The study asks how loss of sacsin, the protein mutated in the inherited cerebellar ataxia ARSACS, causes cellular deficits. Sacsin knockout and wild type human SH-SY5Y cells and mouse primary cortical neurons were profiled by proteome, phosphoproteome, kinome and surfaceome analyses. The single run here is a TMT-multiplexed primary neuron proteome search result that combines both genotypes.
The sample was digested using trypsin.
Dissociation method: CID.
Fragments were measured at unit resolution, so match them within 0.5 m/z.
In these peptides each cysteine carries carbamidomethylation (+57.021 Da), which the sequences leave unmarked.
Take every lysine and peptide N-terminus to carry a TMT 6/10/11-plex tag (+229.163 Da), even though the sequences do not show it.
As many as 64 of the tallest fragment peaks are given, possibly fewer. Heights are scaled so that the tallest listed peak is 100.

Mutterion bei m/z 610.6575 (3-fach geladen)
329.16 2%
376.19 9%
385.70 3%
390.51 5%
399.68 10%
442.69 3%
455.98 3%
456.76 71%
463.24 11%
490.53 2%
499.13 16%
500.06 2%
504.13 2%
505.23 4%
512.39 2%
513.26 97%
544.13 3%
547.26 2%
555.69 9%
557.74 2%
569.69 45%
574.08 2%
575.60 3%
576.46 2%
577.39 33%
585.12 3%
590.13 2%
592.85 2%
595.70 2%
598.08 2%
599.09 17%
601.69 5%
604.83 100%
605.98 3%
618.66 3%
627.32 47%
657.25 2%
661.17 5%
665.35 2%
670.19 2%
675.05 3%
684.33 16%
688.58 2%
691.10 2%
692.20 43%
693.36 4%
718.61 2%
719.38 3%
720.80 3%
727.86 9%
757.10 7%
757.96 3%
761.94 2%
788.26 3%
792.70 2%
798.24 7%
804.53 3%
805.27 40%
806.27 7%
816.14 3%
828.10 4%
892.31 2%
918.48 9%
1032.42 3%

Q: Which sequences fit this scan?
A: CPSSHNILDNSK (0.99)

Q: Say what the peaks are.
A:
604.83 → prec-H2O+++
513.26 → b7++
456.76 → b6++
627.32 → b9++
569.69 → b8++
692.20 → y4
805.27 → y5
577.39 → y3
684.33 → b10++
463.24 → y2
399.68 → b5++
376.19 → y1
918.48 → y6
727.86 → b11++
798.24 → b5
806.27 → y5 iso1
661.17 → b4
693.36 → y4 iso1
1032.42 → y7
720.80 → y11++
574.08 → b3